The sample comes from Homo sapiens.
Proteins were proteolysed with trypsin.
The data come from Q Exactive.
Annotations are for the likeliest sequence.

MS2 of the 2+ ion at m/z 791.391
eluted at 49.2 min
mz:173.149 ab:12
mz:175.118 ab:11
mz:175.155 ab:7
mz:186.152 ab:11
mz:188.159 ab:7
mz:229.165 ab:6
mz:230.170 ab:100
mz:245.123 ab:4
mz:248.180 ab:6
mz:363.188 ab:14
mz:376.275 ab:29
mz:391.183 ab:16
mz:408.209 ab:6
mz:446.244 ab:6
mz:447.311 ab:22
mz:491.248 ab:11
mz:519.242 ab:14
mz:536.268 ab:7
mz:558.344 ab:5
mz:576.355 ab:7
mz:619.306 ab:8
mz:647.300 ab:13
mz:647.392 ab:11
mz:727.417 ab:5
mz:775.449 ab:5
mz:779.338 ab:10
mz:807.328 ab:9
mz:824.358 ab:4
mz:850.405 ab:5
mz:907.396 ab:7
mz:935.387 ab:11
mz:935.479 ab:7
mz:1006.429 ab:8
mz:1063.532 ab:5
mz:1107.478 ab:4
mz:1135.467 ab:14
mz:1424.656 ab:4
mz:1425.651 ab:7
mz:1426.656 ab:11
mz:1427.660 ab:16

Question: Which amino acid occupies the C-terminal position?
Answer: The residue is lysine (K).

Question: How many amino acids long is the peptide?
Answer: Residue count: 9.

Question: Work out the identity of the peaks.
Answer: 230.170 [tag ion], 376.275 [y1], 447.311 [y2], 491.248 [a2], 519.242 [b2], 558.344 [y3-18], 576.355 [y3], 619.306 [a3], 647.300 [b3], 647.392 [y4], 775.449 [y5], 779.338 [a4], 807.328 [b4], 907.396 [a5], 935.387 [b5], 935.479 [y6], 1006.429 [b6], 1063.532 [y7], 1107.478 [a7], 1135.467 [b7]

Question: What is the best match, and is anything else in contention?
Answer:
1. (tmt)-C(cam)Q(deam)QC(cam)QAEAK(tmt) 99%

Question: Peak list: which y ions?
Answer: y1, y2, y3, y4, y5, y6 and y7.

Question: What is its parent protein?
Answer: Protein PML (PML, P29590), residues 57 to 65.

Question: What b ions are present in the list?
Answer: b2, b3, b4, b5, b6 and b7.